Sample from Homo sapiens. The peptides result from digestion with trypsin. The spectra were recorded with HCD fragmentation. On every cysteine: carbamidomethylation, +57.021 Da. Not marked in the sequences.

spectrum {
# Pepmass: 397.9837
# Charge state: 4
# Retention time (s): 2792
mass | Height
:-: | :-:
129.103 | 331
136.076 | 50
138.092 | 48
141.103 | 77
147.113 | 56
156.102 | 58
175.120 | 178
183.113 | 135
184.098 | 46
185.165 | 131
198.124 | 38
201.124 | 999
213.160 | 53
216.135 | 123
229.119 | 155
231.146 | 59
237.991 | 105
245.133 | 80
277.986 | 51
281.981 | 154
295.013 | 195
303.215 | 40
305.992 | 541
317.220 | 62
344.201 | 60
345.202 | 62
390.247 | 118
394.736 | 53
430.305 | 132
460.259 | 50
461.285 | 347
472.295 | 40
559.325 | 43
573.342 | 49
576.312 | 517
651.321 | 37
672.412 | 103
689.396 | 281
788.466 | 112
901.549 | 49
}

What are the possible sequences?
DLLSKMLVIDASKR, secure

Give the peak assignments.
| m/z | ion |
|---|---|
| 175.120 | y1 |
| 303.215 | y2 |
| 390.247 | y3 |
| 461.285 | y4 |
| 231.146 | y4 2+ |
| 576.312 | y5 |
| 689.396 | y6 |
| 345.202 | y6 2+ |
| 788.466 | y7 |
| 394.736 | y7 2+ |
| 901.549 | y8 |
| 229.119 | b2 |
| 201.124 | a2 |
| 185.165 | int(LV-CO) |
| 198.124 | int(SK-H2O) |
| 213.160 | int(LV) |
| 216.135 | int(SK) |
| 245.133 | int(ML) |
| 344.201 | int(MLV) |
| 460.259 | int(LSKM) |
| 472.295 | int(KMLV) |